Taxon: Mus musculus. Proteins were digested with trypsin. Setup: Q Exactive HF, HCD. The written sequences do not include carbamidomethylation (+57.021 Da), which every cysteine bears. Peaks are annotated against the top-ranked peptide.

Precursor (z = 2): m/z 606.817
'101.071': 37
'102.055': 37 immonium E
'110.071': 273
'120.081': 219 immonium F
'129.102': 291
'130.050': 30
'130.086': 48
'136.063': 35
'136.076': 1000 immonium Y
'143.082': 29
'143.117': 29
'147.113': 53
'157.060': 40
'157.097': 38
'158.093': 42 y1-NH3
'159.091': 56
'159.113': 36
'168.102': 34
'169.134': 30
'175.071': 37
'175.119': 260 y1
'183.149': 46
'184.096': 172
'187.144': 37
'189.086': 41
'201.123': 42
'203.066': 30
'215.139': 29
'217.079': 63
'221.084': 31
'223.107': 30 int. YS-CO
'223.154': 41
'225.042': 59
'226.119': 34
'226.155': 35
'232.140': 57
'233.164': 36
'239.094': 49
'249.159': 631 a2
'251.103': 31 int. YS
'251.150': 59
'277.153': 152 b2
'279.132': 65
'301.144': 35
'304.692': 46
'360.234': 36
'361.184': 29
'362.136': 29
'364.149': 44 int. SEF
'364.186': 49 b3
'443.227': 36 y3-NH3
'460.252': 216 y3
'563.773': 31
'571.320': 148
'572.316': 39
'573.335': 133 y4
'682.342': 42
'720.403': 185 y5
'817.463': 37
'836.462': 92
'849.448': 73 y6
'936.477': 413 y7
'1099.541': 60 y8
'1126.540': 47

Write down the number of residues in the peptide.
A total of 9 residues.

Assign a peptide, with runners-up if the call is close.
LYSEFLGK(succ)R
Est. probability: 0.90
Close rivals: -

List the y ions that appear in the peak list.
y1, y3, y4, y5, y6, y7 and y8.